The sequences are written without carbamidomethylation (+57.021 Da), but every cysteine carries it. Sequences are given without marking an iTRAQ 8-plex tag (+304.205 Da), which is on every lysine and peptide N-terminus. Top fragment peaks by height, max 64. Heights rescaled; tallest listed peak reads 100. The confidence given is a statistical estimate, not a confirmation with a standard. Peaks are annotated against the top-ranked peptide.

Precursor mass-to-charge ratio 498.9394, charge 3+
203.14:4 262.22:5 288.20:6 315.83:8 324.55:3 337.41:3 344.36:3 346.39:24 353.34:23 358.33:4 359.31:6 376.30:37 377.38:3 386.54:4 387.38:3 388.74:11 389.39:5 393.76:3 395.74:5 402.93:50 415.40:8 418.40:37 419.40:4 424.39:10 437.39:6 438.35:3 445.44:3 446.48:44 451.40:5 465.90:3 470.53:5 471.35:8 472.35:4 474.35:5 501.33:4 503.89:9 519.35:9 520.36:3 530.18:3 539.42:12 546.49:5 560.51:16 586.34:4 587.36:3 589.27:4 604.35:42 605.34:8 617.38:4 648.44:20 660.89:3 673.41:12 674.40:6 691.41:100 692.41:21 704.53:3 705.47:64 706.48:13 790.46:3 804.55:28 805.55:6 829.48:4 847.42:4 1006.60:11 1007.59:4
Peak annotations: 262.22 (y2), 376.30 (y3), 604.35 (y5), 691.41 (y6), 346.39 (y6 2+), 790.46 (y7), 395.74 (y7 2+), 847.42 (y8), 424.39 (y8 2+), 539.42 (y10 2+), 418.40 (b1), 519.35 (b2), 648.44 (b3), 705.47 (b4), 353.34 (b4 2+), 804.55 (b5), 402.93 (b5 2+), 446.48 (b6 2+), 1006.60 (b7), 503.89 (b7 2+), 560.51 (b8 2+), 617.38 (b9 2+), 660.89 (b10 2+), 358.33 (y3-H2O), 471.35 (y4-H2O), 586.34 (y5-H2O), 673.41 (y6-H2O), 829.48 (y8-H2O), 377.38 (y3 M+1), 419.40 (b1 M+1), 520.36 (b2 M+1), 605.34 (y5 M+1), 692.41 (y6 M+1), 706.48 (b4 M+1), 805.55 (b5 M+1), 1007.59 (b7 M+1)
Ranked matches:
1) ITEGVSDINSR, 99%
Mods: only the fixed ones
Theoretical neutral mass: 1493.7992 Da
Error: -1.9 ppm
Bonds covered: 10 of 10
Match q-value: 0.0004
From protein: UEV and lactate/malate dehyrogenase domains (Uevld, A0A8I6ALM7)
Location: 162-172
Neutral mass: 1493.796 Da
Stretches of unproven order: none

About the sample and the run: Species of origin: Rattus rattus. Sample conditions: material: INS-1E insulinoma cells; strain: INS-1E. Digestion was done with trypsin. Fragmentation by CID; spectra measured on LTQ Orbitrap Velos. Fragments were measured at unit resolution, so match them within 0.5 m/z.